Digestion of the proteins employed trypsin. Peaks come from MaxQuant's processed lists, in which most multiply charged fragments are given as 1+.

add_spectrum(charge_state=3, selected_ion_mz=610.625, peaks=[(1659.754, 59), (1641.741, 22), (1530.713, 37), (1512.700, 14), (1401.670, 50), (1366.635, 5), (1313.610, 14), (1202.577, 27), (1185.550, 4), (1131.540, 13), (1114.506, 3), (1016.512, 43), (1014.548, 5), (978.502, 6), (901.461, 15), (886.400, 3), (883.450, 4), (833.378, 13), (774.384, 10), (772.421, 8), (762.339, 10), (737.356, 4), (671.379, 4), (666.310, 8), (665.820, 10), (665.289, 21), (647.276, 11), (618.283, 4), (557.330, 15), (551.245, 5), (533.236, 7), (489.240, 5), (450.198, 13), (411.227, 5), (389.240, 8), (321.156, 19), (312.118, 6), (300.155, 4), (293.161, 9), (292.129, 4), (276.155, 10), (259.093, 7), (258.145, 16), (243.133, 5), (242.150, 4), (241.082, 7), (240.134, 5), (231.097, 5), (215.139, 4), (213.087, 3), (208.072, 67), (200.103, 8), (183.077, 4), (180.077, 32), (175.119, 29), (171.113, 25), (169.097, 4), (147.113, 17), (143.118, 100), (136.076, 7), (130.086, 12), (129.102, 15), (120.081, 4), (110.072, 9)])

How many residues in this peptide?
It has 16 residues.

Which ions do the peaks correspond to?
y1 175.119
y4 489.240
y5 618.283
y6 774.384
y8 1016.512
y9 1131.540
y10 1202.577
y11^2+ 665.820
y12 1401.670
y13 1530.713
y14 1659.754
b2 171.113
b3 300.155
y7-17 886.400
y9-17 1114.506
y10-17 1185.550
y11-17 1313.610
y13-18 1512.700
y14-18 1641.741
a2 143.118
internal-AQ 200.103
internal-IE-28 215.139
internal-EE-28 231.097
internal-EE-18 241.082
internal-IE 243.133
internal-EE 259.093

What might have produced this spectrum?
GIEEAQADLERENAER [0.85]; else GIEEAQADIERENAER [0.15]

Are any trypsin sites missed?
n = 1; after R11.

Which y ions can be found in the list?
y1, y4, y5, y6, y8, y9, y10, y11, y12, y13 and y14.